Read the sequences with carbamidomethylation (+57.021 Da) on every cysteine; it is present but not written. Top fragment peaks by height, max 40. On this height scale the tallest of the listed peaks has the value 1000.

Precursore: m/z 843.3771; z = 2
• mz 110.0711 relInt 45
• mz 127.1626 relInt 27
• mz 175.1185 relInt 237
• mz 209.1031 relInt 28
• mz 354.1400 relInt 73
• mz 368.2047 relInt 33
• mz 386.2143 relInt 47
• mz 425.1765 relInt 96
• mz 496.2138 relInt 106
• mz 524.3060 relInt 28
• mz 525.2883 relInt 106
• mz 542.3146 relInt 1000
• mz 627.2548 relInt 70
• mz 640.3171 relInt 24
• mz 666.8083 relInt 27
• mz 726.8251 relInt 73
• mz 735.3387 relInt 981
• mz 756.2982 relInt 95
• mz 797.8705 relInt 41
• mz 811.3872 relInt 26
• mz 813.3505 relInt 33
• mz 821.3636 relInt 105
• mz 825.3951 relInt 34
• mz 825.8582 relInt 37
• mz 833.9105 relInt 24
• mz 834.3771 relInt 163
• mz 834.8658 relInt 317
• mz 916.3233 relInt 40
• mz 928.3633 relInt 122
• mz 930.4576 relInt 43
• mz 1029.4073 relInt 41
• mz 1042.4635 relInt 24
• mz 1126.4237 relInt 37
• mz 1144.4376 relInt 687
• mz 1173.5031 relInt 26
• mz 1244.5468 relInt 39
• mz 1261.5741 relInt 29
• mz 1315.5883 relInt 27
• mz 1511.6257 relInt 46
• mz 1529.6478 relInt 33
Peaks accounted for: 110.0711 immonium H, 175.1185 y1, 209.1031 int(HA), 354.1400 b3, 368.2047 int(PNR), 425.1765 b4, 496.2138 b5, 524.3060 y4-18, 525.2883 y4-17, 542.3146 y4, 627.2548 b6, 640.3171 y5-17, 666.8083 y11^2, 726.8251 y12-17^2, 735.3387 y12^2, 756.2982 b7, 834.3771 p-18^2, 834.8658 p-17^2, 916.3233 b8, 930.4576 y7, 1029.4073 b9, 1042.4635 y8-17, 1126.4237 b10-18, 1144.4376 b10, 1173.5031 y9-17, 1244.5468 y10-17, 1261.5741 y10, 1315.5883 y11-17, 1511.6257 b13
Peptide: TDHAAMECIDPNRR
ID confidence: 0.99
Mods: only the fixed ones | Precursor mass error: -0.8 ppm | Intensity explained: 90% | Cleavages seen: 10 of 13 | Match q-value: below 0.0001 | Protein match: Urocanate hydratase (hutU, A0A414L0K9) | Neutral mass: 1684.740 Da | Stretches of unproven order: T1-D2, P11-R13

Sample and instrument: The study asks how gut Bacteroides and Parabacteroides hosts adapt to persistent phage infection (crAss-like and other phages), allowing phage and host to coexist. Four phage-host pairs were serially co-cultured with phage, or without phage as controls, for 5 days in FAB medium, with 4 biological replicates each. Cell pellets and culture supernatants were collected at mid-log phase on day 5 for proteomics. Peptides were produced with trypsin as the protease. Mass spectrometer: Orbitrap Exploris 480. Fragmentation method: HCD.